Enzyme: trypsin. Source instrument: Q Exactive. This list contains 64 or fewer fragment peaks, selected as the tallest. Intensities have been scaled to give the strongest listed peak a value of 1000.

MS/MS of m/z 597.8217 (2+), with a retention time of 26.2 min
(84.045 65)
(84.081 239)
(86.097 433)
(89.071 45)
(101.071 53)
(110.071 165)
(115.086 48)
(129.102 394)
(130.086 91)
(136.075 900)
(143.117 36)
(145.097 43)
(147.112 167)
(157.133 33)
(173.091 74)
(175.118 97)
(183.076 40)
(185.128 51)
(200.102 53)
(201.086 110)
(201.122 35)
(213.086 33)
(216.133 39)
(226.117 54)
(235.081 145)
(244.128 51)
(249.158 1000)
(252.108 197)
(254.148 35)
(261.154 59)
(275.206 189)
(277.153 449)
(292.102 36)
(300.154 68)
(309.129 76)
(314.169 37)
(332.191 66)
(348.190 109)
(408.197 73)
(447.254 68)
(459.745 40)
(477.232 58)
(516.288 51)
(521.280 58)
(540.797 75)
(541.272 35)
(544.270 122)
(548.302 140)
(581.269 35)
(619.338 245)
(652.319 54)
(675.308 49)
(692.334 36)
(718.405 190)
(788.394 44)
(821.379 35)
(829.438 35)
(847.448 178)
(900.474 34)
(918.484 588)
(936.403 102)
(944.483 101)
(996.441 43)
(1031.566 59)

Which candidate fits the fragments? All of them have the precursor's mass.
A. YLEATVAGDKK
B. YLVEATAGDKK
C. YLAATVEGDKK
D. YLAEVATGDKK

Option D. Tally of matched b and y ions: 10 for A, 9 for B, 11 for C and 14 for D.

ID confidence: firm, 99%
Peak labels:
84.045: imm E-H2O
84.081: imm K-NH3
86.097: imm L/I
129.102: y_1-H2O
130.086: y_1-NH3
136.075: imm Y
145.097: int. AT-CO
147.112: y_1
157.133: int. LA-CO
173.091: int. AT
183.076: int. AE-H2O
185.128: int. LA
201.086: int. AE
216.133: int. DK-CO
244.128: int. DK
249.158: a_2
275.206: y_2
277.153: b_2
300.154: int. AEV
314.169: int. LAE
348.190: b_3
447.254: y_4
459.745: y_9++
477.232: b_4
516.288: y_10++
548.302: y_5
619.338: y_6
718.405: y_7
829.438: y_8-H2O
847.448: y_8
900.474: y_9-H2O
918.484: y_9
1031.566: y_10